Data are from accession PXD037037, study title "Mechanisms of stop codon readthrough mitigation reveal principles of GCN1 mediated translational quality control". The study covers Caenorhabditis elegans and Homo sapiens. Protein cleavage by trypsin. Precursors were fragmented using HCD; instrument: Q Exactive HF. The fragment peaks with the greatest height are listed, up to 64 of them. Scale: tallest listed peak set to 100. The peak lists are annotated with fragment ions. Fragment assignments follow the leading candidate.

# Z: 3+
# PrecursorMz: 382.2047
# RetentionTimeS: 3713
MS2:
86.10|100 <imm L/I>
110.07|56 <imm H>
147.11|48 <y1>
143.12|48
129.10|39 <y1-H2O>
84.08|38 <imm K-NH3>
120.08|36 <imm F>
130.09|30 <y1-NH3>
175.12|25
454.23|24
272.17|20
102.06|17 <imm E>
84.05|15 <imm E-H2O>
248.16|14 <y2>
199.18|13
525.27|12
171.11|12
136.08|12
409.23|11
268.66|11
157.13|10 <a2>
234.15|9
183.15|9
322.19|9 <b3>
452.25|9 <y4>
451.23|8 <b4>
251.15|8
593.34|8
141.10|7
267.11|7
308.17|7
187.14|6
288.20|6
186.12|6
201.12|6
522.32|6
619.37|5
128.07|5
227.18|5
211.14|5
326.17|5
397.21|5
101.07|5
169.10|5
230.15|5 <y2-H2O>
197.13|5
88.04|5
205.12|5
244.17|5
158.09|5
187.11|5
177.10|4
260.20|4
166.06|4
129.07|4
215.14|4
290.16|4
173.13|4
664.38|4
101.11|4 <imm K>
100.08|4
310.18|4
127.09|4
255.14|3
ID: AIHELEGFTK
Assignment confidence: 95%
Molecular formula: C52H81N13O16
Calculated mass: 1143.5924 Da
Precursor error: -0.1 ppm
Intensity explained: 53%
Backbone bonds with an ion: 5 of 9
Source protein: HAD family phosphatase (bigr-1, O17860)
Residues: 213-222
Residues whose order the peaks leave open: A1-H3, L5-E6, G7-F8